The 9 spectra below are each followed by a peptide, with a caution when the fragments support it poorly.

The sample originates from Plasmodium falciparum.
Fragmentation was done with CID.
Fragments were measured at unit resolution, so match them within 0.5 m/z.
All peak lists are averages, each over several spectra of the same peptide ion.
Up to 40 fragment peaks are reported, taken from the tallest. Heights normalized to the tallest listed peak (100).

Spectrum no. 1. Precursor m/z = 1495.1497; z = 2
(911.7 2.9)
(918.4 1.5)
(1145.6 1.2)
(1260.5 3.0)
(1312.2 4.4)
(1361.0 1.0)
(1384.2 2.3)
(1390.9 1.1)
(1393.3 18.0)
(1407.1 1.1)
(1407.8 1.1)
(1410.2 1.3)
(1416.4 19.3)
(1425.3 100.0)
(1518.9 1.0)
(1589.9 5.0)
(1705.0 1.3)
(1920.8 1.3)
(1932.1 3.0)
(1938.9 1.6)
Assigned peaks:
918.4 → b7-H3PO4+
1145.6 → b9-H3PO4+
1260.5 → b10-H3PO4+
1938.9 → b17-H3PO4+
Likeliest peptide: (+42.01)-S(+79.97)DHEM(+15.99)YDNIDAGASQTYPVQAGAIK(+42.01)K (possible); (+42.01)-SDHEM(+15.99)YDNIDAGASQT(+79.97)YPVQAGAIK(+42.01)K (unlikely); (+42.01)-SDHEM(+15.99)YDNIDAGAS(+79.97)QTYPVQAGAIK(+42.01)K (unlikely)

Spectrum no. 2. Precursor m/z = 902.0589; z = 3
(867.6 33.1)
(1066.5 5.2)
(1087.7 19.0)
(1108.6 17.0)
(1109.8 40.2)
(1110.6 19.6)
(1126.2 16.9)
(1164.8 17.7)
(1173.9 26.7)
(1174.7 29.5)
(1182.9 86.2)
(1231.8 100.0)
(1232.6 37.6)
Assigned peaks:
1066.5 → y9+
1108.6 → b9+
1109.8 → y19++
1173.9 → y20++
1182.9 → y21-H3PO4++
1231.8 → y21++
Likeliest peptide: NKDETYEIDSTVENDSHDGS(+79.97)LKK (unlikely); NKDETYEIDSTVENDS(+79.97)HDGSLKK (unlikely); NKDETYEIDS(+79.97)TVENDSHDGSLKK (unlikely); NKDETYEIDST(+79.97)VENDSHDGSLKK (unlikely)

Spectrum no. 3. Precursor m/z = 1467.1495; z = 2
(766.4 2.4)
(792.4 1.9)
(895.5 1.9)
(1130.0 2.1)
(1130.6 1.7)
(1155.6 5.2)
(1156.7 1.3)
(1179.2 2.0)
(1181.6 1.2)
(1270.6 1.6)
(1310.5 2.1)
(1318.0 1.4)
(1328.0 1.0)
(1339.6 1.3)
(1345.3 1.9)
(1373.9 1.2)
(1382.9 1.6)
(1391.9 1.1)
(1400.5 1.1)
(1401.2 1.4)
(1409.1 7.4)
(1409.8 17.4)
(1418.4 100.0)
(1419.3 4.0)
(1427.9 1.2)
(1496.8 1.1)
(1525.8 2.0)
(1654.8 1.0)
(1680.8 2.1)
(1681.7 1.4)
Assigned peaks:
766.4 → y6+
792.4 → b7+
1130.0 → y18-H3PO4++
1155.6 → y9+
1156.7 → y9+ iso1
1270.6 → y10+
1310.5 → b11+
1339.6 → y11-H3PO4+
1418.4 → p-H3PO4++
1525.8 → y12-H3PO4+
1654.8 → y13-H3PO4+
1680.8 → b14-H3PO4+
1681.7 → b14-H3PO4+ iso1
Likeliest peptide: VTNFDKSPYEEWS(+79.97)DFLETYQNLK (confident)
Intensity explained: 72% | Cleavages seen: 5 of 22 | Residues the ladder does not order: V1-S7, P8-E11, W12-S13, F15-E17, T18-K23

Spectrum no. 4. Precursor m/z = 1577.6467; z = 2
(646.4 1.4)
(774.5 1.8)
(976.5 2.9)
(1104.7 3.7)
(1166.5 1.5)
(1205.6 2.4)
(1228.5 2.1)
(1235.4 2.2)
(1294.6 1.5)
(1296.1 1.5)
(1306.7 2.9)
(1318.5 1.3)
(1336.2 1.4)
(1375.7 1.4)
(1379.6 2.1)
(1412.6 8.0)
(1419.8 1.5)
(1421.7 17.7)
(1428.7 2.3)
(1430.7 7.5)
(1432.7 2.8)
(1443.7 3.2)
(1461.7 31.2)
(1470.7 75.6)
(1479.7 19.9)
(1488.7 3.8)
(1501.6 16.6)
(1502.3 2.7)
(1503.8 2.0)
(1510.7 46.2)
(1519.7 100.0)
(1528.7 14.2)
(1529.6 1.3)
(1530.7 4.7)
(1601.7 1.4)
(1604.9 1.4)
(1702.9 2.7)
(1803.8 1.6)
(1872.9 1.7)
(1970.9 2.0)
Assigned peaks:
646.4 → y6+
774.5 → y8+
976.5 → y10+
1104.7 → y12+
1166.5 → b12-H2O+
1205.6 → y13+
1228.5 → y26++
1306.7 → y14+
1375.7 → y15-H3PO4+
1428.7 → y30-H3PO4++
1432.7 → y16-H3PO4+
1503.8 → y17-H3PO4+
1528.7 → p-H3PO4++
1530.7 → y16+
1604.9 → y18-H3PO4+
1702.9 → y18+
1872.9 → y20-H3PO4+
Likeliest peptide: EAS(+79.97)TTEGATKGAS(+79.97)TTAGS(+79.97)TTGATTGANAVQSK (unlikely); EAS(+79.97)TTEGAT(+79.97)KGASTTAGS(+79.97)TTGATTGANAVQSK (unlikely); EAST(+79.97)TEGATKGAS(+79.97)TTAGS(+79.97)TTGATTGANAVQSK (unlikely); EAS(+79.97)TT(+79.97)EGATKGASTTAGS(+79.97)TTGATTGANAVQSK (unlikely)

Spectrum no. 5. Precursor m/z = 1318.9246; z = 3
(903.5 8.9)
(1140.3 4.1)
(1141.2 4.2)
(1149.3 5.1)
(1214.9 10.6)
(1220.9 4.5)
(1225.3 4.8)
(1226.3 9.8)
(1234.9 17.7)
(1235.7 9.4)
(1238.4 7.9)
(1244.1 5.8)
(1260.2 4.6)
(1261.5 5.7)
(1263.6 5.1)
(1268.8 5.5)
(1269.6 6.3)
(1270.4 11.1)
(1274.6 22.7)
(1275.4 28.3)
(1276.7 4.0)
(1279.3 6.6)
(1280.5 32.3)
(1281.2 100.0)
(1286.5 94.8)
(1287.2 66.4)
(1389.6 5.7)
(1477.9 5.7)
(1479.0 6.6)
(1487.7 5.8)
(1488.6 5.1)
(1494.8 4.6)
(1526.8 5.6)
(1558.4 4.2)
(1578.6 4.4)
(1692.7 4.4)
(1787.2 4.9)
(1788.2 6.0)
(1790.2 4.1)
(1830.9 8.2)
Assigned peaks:
903.5 → y8+ or y17++
1140.3 → b20-H3PO4++
1214.9 → y33-H2O+++ or y33-NH3+++
1234.9 → y23++
1270.4 → b34+++
1286.5 → p-H3PO4+++
1389.6 → b12-H3PO4+
1477.9 → b27-H3PO4++
1487.7 → b12+
1488.6 → b12+ iso1
1526.8 → b27++
1558.4 → y28++
1787.2 → y32++
Likeliest peptide: S(+79.97)KSTENIKEMMQPHNEANNISGNNTSDSNNITLNK (unlikely); SKS(+79.97)TENIKEMMQPHNEANNISGNNTSDSNNITLNK (unlikely); SKSTENIKEMMQPHNEANNISGNNTS(+79.97)DSNNITLNK (unlikely); SKSTENIKEMMQPHNEANNIS(+79.97)GNNTSDSNNITLNK (unlikely)

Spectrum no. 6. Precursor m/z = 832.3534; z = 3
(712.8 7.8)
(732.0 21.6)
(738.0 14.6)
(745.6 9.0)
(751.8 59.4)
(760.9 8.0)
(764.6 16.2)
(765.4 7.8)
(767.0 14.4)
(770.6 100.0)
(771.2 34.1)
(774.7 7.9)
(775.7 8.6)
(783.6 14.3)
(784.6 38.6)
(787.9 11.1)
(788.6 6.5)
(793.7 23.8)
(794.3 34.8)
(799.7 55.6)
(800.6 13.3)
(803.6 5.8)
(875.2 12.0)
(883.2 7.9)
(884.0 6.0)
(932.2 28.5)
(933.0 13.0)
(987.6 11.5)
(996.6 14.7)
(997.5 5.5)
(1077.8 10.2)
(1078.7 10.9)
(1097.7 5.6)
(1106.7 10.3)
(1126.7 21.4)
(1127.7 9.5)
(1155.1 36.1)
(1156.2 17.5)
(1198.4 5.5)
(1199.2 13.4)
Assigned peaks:
751.8 → y19+++
767.0 → y13++
770.6 → y20+++
783.6 → b15++
799.7 → p-H3PO4+++
875.2 → y15++
883.2 → y16-H3PO4++
932.2 → y16++
996.6 → y17++
1077.8 → y18++ or y19-H3PO4++
1126.7 → y19++
1155.1 → y20++
1198.4 → y21++
Likeliest peptide: VSGPYENSENSNVTSES(+79.97)EETKK (unlikely); VSGPYENSENSNVTS(+79.97)ESEETKK (unlikely); VSGPYENSENS(+79.97)NVTSESEETKK (unlikely); VSGPYENSENSNVTSESEET(+79.97)KK (unlikely)

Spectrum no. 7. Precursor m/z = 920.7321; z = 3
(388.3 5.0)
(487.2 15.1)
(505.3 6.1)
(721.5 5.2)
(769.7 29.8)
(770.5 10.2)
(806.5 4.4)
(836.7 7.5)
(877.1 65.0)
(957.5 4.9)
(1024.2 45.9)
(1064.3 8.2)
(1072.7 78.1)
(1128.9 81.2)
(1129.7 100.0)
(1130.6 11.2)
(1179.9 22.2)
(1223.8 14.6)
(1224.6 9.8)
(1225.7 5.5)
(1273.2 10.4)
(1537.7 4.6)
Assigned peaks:
388.3 → b4-H2O+
487.2 → b5-H2O+
505.3 → b5+
721.5 → y6-H2O+
769.7 → y14-H3PO4++
806.5 → a8+
1128.9 → y19++
1129.7 → b20++
1179.9 → y21-H3PO4++
1537.7 → y14-H3PO4+
Likeliest peptide: C(+57.02)GSTVITDQYVS(+79.97)GQDNSEHVVQEK (unlikely); C(+57.02)GSTVITDQYVSGQDNS(+79.97)EHVVQEK (unlikely); C(+57.02)GSTVIT(+79.97)DQYVSGQDNSEHVVQEK (unlikely)

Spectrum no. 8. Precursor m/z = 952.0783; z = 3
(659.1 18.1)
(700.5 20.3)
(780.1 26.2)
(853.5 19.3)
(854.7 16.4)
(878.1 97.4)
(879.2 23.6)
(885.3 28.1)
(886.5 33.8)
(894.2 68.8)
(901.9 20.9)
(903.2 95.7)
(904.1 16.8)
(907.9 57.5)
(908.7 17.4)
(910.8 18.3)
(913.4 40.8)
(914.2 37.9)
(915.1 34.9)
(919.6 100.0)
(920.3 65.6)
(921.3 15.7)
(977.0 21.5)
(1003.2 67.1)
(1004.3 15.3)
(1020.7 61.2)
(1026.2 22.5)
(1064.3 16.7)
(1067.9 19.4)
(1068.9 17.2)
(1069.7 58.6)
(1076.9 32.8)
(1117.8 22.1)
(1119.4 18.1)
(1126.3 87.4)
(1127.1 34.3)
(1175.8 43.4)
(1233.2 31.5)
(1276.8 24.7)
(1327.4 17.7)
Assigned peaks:
659.1 → y11++
780.1 → y13++
878.1 → y15++
885.3 → y23+++
919.6 → p-H3PO4+++
977.0 → y17-H3PO4++
1026.2 → y17++
1069.7 → y18++
1126.3 → y19++
1175.8 → y20++
1233.2 → y21++
1276.8 → y22++
1327.4 → y23++
Likeliest peptide: SNTSDVLSS(+79.97)EPVNQGFYEQHASSYK (likely); SNTSDVLS(+79.97)SEPVNQGFYEQHASSYK (unlikely)

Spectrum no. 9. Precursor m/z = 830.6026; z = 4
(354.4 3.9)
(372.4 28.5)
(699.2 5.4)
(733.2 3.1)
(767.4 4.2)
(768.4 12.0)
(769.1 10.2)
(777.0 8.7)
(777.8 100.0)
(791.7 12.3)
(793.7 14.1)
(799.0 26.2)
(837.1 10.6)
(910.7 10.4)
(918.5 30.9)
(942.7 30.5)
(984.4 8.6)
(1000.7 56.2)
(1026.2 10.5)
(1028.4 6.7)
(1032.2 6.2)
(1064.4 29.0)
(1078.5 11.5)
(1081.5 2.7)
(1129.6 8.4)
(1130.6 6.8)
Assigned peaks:
354.4 → y3-H2O+
372.4 → y3+
768.4 → y20-H2O+++ or y20-NH3+++
942.7 → b17++
1026.2 → b28-H3PO4+++ or y8+
1028.4 → b19++
1032.2 → y18++
1064.4 → b20++
1129.6 → b10+
1130.6 → b10+ iso1
Likeliest peptide: LAEKEENEGEKLGENVNDGAS(+79.97)ENS(+79.97)EDPKK (probable)
Intensity explained: 31% | Cleavages seen: 6 of 28 | Residues the ladder does not order: L1-E10, L12-N17, D18-G19, S21-D26, P27-K29